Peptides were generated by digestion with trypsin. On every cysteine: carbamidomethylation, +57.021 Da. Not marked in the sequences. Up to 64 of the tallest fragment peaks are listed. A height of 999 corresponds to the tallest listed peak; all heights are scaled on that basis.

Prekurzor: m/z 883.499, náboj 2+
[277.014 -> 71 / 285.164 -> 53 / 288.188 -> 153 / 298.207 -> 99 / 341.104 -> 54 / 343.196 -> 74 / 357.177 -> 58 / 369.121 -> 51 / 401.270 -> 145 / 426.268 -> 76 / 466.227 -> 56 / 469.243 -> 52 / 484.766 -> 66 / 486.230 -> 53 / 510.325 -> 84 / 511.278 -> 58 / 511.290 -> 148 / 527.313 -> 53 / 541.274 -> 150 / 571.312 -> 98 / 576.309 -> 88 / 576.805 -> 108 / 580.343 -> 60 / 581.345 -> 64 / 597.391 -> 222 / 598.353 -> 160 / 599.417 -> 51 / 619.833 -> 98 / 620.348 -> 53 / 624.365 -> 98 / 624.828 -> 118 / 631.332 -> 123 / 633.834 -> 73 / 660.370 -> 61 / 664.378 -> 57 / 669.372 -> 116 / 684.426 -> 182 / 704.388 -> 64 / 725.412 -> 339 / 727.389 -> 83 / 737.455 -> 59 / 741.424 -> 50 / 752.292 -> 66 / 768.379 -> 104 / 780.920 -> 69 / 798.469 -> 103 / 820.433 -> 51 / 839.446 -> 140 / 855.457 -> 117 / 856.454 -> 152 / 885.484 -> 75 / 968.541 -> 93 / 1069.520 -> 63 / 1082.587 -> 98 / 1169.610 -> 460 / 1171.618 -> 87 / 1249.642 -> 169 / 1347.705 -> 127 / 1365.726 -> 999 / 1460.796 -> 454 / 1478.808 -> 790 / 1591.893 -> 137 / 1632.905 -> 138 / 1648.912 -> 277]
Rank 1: AILQTAQELNSPVILGV
Match confidence: 99%
Mods: none | Calculated mass: 1764.9985 Da | Cleavages seen: 12 of 16 | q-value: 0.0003 | Measured neutral mass: 1764.983 Da | Peptide ends: one end was not made by the enzyme | Order not fixed by the main ion series: A1-L3, Q7-E8, P12-V13
Explained peaks: 1365.726: b13; 1478.808: b14; 1169.610: b11; 1460.796: b14-H2O; 1648.912: b16; 597.391: y6; 684.426: y7; 1249.642: b12-NH3; 598.353: b6; 288.188: y3; 401.270: y4; 1591.893: b15; 1347.705: b13-H2O; 855.457: b8; 798.469: y8; 298.207: b3; 1082.587: b10; 968.541: b9; 426.268: b4; 343.196: LQT internal; 580.343: b6-H2O; 527.313: b5